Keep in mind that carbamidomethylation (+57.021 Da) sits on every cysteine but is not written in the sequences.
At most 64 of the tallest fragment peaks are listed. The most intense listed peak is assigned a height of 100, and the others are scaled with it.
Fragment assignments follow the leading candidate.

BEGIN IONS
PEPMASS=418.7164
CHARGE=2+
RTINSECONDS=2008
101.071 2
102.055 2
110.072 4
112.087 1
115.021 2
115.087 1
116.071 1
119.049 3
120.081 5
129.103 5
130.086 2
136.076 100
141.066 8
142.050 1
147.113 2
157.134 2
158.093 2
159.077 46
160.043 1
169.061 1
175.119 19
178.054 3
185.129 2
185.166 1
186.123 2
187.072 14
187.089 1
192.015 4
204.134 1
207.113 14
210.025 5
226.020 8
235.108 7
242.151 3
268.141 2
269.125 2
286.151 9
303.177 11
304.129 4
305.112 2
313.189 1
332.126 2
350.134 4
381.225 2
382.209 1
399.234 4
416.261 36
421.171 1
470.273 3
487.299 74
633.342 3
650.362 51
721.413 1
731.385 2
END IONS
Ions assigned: imm. Q (101.071); imm. R-NH3 (112.087); imm. Y (136.076); internal AL-CO (157.134); y1-NH3 (158.093); a2 (159.077); b2-H2O (169.061); y1 (175.119); internal AL (185.129); b2 (187.072); internal AY-CO (207.113); internal AY (235.108); internal LQ (242.151); y2-NH3 (286.151); y2 (303.177); internal ALQ (313.189); b3-H2O (332.126); b3 (350.134); y3-NH3 (399.234); y3 (416.261); b4 (421.171); y4-NH3 (470.273); y4 (487.299); y5-NH3 (633.342); y5 (650.362)
Proposed sequence: DAYALQR, 0.99
Mods: none; Formula: C36H57N11O12; Precursor mass error: -0.7 ppm; Cleavages seen: 5 of 6; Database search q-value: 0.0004; Observed mass: 835.418 Da; Order not shown by the fragments: D1-A2

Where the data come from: Protease: trypsin. Peptides were fragmented with HCD and the spectra were recorded on Q Exactive.